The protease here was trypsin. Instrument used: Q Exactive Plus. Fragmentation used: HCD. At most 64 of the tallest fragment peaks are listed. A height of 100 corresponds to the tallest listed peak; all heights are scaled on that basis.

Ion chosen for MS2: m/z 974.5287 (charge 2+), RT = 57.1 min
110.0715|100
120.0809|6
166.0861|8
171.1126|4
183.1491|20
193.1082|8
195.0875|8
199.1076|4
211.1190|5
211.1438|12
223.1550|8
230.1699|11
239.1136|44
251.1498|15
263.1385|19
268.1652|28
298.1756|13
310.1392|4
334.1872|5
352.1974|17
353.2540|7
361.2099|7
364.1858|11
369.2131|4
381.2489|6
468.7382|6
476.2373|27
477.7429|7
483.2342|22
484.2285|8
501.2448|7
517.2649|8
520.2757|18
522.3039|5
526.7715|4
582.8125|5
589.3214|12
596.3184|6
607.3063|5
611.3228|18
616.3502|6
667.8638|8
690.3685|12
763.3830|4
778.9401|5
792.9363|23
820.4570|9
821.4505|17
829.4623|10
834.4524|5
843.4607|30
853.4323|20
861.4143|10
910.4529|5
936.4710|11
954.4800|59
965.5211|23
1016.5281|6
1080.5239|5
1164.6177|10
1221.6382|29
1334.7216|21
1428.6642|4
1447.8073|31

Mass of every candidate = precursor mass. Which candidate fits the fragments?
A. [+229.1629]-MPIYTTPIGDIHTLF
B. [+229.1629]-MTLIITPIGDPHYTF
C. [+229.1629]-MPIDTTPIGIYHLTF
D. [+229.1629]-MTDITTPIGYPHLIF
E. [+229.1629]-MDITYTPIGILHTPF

[+229.1629]-MDITYTPIGILHTPF, choice E. Looking at matched b and y ions, we get 2 for A, 2 for B, 2 for C, 3 for D and 16 for E.

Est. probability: 99%
Peak labels: 110.0715 is imm. H | 954.4800 is b6+ | 239.1136 is internal-HT | 1447.8073 is b11+ | 843.4607 is b13++ | 1221.6382 is b9+ | 268.1652 is internal-PIG | 476.2373 is b2+ | 792.9363 is b12++ | 965.5211 is p-H2O++ | 483.2342 is y4-H2O+ | 1334.7216 is b10+ | 853.4323 is b5+ | 183.1491 is internal-PI-CO | 263.1385 is y2+ | 352.1974 is internal-LHT | 251.1498 is internal-LH | 211.1438 is internal-PI | 589.3214 is b3+ | 690.3685 is b4+ | 364.1858 is y3+ | 936.4710 is b6-H2O+ | 230.1699 is cleaved tag | 1164.6177 is b8+ | 223.1550 is internal-LH-CO | 166.0861 is y1+ | 501.2448 is y4+ | 361.2099 is b1+ | 381.2489 is internal-PIGI | 596.3184 is y5-H2O+ | 120.0809 is imm. F | 211.1190 is internal-HT-CO | 834.4524 is b13-H2O++ | 334.1872 is internal-LHT-H2O | 199.1076 is internal-TP | 369.2131 is internal-TPIG | 171.1126 is internal-IG